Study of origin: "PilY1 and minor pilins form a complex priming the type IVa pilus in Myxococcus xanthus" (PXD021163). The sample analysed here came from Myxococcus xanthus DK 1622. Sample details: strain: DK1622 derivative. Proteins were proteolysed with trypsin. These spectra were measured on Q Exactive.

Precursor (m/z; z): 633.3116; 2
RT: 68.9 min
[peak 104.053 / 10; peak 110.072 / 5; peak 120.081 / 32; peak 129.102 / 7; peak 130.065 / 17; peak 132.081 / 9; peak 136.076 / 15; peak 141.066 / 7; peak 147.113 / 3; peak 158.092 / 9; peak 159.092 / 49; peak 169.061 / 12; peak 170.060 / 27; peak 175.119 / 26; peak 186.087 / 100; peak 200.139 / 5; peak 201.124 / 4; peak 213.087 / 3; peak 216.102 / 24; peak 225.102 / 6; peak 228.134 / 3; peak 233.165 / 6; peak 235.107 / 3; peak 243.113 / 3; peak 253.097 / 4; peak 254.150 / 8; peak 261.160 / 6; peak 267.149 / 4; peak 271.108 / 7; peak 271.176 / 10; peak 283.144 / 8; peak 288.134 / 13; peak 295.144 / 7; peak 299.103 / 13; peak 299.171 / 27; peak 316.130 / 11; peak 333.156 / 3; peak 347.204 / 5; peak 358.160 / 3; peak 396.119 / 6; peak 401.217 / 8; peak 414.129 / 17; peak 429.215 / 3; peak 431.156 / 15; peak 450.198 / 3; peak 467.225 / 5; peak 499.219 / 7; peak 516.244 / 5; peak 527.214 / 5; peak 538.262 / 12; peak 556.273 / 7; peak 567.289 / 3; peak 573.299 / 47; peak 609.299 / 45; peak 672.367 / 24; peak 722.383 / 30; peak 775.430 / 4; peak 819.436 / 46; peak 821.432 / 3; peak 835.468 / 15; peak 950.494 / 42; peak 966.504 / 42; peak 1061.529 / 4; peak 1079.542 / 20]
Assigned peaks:
136.076: imm. Y
158.092: y_1-NH3
159.092: imm. W
175.119: y_1
288.134: a_2
316.130: b_2
358.160: EDL internal
431.156: b_3
450.198: y_3-NH3
467.225: y_3
538.262: y_4
609.299: y_5
722.383: y_6
835.468: y_7
950.494: y_8
1061.529: y_9-H2O
1079.542: y_9
Best match: WEDLIAAYER (prob. 99%)
Calculated monoisotopic mass: 1264.6088 Da; Intensity explained: 34%; Cleavages seen: 8 of 9; Organism: Myxococcus xanthus; Order taken from the database: Y8-E9